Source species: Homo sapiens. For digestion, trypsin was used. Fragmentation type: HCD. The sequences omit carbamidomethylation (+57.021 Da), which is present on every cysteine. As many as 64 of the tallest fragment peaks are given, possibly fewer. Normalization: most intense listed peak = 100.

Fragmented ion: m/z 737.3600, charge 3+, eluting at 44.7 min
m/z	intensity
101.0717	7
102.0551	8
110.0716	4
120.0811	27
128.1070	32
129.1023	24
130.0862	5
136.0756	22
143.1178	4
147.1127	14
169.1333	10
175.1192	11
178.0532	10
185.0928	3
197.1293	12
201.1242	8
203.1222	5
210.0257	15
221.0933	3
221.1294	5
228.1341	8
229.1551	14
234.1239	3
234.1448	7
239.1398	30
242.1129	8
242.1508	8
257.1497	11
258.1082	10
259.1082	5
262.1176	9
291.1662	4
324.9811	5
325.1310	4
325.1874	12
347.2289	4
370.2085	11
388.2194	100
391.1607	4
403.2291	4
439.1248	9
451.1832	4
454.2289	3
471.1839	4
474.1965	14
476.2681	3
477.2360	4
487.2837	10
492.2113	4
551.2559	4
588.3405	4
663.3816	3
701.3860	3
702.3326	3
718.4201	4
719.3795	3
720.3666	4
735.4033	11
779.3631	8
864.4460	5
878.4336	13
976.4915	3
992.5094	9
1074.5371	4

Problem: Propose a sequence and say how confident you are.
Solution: [Acetyl]-ITYGETGGNSPVQEFTVPGSK (prob. 0.99)

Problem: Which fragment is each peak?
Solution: y4 at 388.2194, a1 at 128.1070, b2-H2O at 239.1398, imm F at 120.0811, y1-H2O at 129.1023, imm Y at 136.0756, y1 at 147.1127, a2 at 229.1551, PV internal at 197.1293, PVQ internal at 325.1874, y4-H2O at 370.2085, b2 at 257.1497, y7 at 735.4033, QE internal at 258.1082, PV-CO internal at 169.1333, y5 at 487.2837, y9 at 992.5094, imm E at 102.0551, TV internal at 201.1242, VQ internal at 228.1341, PGS internal at 242.1129, imm Q at 101.0717, y2 at 234.1448, y1-NH3 at 130.0862, y8 at 864.4460, y6 at 588.3405, y3 at 291.1662, b4 at 477.2360, TYGE internal at 451.1832, y10-NH3 at 1074.5371, YG internal at 221.0933, SP internal at 185.0928, PVQE internal at 454.2289